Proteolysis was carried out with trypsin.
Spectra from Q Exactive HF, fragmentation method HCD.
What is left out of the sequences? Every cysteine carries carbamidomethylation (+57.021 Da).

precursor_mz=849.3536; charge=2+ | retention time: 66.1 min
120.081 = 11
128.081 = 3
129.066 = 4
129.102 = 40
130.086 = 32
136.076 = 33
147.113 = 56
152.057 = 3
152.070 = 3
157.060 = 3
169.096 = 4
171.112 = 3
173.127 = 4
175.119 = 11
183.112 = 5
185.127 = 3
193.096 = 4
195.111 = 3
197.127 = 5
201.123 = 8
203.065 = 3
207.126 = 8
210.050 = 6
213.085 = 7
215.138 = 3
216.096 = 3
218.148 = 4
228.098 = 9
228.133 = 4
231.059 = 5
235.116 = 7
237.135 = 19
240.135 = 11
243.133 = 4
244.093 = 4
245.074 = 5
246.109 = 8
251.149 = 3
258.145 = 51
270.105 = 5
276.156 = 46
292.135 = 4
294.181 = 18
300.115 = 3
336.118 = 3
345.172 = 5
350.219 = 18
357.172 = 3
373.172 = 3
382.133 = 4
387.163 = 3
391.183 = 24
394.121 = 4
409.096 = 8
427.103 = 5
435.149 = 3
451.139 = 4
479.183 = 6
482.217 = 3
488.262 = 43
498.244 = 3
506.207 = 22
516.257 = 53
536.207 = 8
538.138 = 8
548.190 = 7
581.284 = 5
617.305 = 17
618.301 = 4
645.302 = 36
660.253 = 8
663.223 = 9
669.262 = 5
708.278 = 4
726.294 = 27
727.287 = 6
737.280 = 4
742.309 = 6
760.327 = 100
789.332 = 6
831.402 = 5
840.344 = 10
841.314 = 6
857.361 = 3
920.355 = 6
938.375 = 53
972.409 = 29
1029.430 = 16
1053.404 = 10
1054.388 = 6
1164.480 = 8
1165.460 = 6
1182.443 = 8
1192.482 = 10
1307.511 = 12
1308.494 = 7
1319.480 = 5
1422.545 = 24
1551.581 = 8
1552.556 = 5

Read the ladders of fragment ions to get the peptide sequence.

For the precursor at m/z 849.3536 in charge state 2+, the neutral mass is 1696.693 Da.

Beginning at water plus a proton (19.018), read the y ions from the C-terminus:
y1 147.113: +128.095 = K
y2 276.156: +129.043 = E
y3 391.183: +115.027 = D
y4 506.207: +115.024 = D
y5 669.262: +163.055 = Y
y6 726.294: +57.032 = G
y7 841.314: +115.020 = D
y8 938.375: +97.061 = P
y9 1053.404: +115.029 = D
y10 1182.443: +129.039 = E
Step from the last y ion to MH+: 515.26 = an unassigned stretch

b-ion series, N-terminus onward, starting at 1.007 (a proton):
b(n) 516.257: +515.250 = an unassigned stretch
b(n) 645.302: +129.045 = E
b(n) 760.327: +115.025 = D
b(n) 972.409: +212.082 = a mass that would fit D + P
b(n) 1029.430: +57.021 = G
b(n) 1192.482: +163.052 = Y
b(n) 1307.511: +115.029 = D
b(n) 1422.545: +115.034 = D
b(n) 1551.581: +129.036 = E
MH+ less water exceeds the last b ion by 128.11, corresponding to K

Putting the steps together: [515.250]EDPDGYDDEK. This is not a full sequence.

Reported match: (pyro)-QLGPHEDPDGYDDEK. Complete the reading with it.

- (pyro)-QLGPH: calculated 515.249, observed 515.250
Peptide mass: 1696.685 Da (calculated).

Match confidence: firm, 99%
Fragment assignments:
147.113 → y(1)
276.156 → y(2)
391.183 → y(3)
506.207 → y(4)
669.262 → y(5)
726.294 → y(6)
841.314 → y(7)
938.375 → y(8)
1053.404 → y(9)
1182.443 → y(10)
1319.480 → y(11)
660.253 → y(11)++
737.280 → y(13)++
516.257 → b(5)
645.302 → b(6)
760.327 → b(7)
972.409 → b(9)
1029.430 → b(10)
1192.482 → b(11)
1307.511 → b(12)
1422.545 → b(13)
1551.581 → b(14)
129.102 → y(1)-H2O
130.086 → y(1)-NH3
258.145 → y(2)-H2O
373.172 → y(3)-H2O
708.278 → y(6)-H2O
920.355 → y(8)-H2O
498.244 → b(5)-H2O
742.309 → b(7)-H2O
197.127 → a(2)
488.262 → a(5)
617.305 → a(6)
840.344 → precursor-H2O++
171.112 → int LG
213.085 → int DP
336.118 → int DGY
382.133 → int HED
663.223 → int PDGYDD
136.076 → imm. Y